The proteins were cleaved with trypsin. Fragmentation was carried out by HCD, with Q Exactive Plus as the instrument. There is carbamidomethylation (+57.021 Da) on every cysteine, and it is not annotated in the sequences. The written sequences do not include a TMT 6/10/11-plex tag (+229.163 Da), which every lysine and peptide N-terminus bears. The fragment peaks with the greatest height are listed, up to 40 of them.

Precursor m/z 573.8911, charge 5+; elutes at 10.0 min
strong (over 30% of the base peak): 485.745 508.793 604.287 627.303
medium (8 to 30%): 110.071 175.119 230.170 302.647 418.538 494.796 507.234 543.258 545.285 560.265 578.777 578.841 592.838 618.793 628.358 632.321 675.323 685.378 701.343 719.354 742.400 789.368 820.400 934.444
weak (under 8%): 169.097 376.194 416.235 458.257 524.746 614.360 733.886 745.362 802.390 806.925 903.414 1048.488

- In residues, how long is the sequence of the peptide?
  Length: 23 residues.

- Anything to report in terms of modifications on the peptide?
  No, nothing to report.

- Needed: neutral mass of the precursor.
  2864.419 Da. Working: subtract the proton mass 1.00728 from the m/z, then multiply by 5.

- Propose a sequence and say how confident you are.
  ADENKPAANNEPADHASASEGRR
ID confidence: confident

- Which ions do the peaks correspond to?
  immonium H = 110.071, internal PA = 169.097, y1 = 175.119, intact tag = 230.170, b2 = 416.235, y12 3+ = 418.538, y9 2+ = 485.745, b5 2+ = 508.793, y10 2+ = 543.258, y11 2+ = 578.777, b7 2+ = 592.838, y12-NH3 2+ = 618.793, y12 2+ = 627.303, b8 2+ = 628.358, b9 2+ = 685.378, b10-NH3 2+ = 733.886, b10 2+ = 742.400, y7-NH3 = 745.362, b11 2+ = 806.925

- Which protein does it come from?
  RRM domain-containing protein (CTHT_0034440, G0S6C7, Chaetomium thermophilum), residues 32 to 54.

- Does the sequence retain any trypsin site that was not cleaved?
  1, on the C-terminal side of R22.